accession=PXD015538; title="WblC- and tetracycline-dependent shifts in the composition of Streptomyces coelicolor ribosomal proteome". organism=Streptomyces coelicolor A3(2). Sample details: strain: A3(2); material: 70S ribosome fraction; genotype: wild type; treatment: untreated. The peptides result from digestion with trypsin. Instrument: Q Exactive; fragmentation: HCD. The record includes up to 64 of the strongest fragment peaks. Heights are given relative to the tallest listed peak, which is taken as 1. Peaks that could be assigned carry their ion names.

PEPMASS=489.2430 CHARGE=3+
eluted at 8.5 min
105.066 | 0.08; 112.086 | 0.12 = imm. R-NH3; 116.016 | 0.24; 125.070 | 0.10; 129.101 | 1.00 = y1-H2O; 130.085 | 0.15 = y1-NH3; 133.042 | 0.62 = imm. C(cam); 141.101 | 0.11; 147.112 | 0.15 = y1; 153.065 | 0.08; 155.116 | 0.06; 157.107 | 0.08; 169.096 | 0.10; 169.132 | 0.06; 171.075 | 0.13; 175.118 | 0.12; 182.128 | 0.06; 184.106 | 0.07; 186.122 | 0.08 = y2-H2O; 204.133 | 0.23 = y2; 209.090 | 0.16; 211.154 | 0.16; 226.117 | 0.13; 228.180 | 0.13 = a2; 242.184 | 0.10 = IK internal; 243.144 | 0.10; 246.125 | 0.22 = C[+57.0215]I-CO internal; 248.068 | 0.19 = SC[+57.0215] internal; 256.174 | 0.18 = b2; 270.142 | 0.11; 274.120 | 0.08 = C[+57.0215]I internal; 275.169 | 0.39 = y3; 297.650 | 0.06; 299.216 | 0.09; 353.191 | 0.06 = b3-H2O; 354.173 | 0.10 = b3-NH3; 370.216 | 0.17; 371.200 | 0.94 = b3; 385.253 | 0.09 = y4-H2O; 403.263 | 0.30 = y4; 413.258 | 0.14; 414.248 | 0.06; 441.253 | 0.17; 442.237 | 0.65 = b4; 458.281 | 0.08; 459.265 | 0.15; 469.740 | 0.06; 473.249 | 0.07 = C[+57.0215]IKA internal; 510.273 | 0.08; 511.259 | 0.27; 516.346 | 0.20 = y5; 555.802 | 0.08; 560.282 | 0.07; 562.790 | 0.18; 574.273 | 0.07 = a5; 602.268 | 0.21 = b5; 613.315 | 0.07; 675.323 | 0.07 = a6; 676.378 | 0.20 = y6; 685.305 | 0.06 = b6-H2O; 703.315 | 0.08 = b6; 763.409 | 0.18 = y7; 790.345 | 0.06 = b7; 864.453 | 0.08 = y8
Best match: RVN[+0.9840]AC[+57.0215]TSC[+57.0215]IKAGK (high)
Mods: deamidation on N3, carbamidomethylation on C5 and carbamidomethylation on C8
Molecular formula: C58H104N20O20S2
Monoisotopic mass: 1464.7177 Da
Error: -7.2 ppm
Intensity explained: 66%
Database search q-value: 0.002
Source protein: Large ribosomal subunit protein bL28A (rpmB1, Q9ZBR5)
Species: Streptomyces coelicolor